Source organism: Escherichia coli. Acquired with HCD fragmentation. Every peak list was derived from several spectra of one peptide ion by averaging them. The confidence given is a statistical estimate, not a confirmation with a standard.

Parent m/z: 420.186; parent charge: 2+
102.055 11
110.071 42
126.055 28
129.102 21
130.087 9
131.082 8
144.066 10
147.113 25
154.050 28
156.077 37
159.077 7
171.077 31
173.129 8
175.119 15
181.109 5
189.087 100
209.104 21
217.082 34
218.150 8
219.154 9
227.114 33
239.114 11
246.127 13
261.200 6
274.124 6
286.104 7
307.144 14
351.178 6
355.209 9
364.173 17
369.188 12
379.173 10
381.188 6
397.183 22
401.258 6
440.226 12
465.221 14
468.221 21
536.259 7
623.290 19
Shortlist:
- SESATHAH, very high, 99%
Calculated monoisotopic mass: 838.3569 Da
Share of listed intensity explained: 56%
Bond coverage: 6 of 7
Matched peaks: 156.077: y1, 227.114: y2, 364.173: y3, 465.221: y4, 536.259: y5, 623.290: y6, 217.082: b2, 209.104: y2-18, 286.104: b3-18, 189.087: a2, 131.082: internal SA-28, 159.077: internal SA, 239.114: internal TH, 381.188: internal ATHA, 397.183: internal SATH, 102.055: imm(E), 110.071: imm(H)